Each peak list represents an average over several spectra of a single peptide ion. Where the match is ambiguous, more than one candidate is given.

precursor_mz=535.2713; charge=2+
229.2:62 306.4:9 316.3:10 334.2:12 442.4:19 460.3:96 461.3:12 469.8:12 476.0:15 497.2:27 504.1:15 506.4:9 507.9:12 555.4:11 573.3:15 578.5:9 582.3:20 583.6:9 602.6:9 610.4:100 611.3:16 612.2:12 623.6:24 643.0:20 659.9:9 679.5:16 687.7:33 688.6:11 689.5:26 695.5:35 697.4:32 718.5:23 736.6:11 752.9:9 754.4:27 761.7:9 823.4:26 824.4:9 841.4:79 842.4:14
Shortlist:
  WFYISGSPL (0.99)
Modifications: none
Molecular formula: C54H72N10O13
Backbone bonds with an ion: 6 of 8
Protein's organism: Schizosaccharomyces pombe
What each peak is:
* 229.2 = y2 +PL
* 316.3 = y3 +S
* 460.3 = y5 +SG
* 573.3 = y6 +I
* 334.2 = b2 +WF
* 497.2 = b3 +Y
* 610.4 = b4 +I
* 697.4 = b5 +S
* 754.4 = b6 +G
* 841.4 = b7 +S
* 555.4 = y6-H2O
* 823.4 = b7-H2O
* 582.3 = a4
* 461.3 = y5 isotope
* 611.3 = b4 isotope
* 824.4 = b7-H2O isotope
* 842.4 = b7 isotope

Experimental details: The specimen is from Schizosaccharomyces pombe. Precursors were fragmented using CID. Fragment tolerance: 0.5 m/z.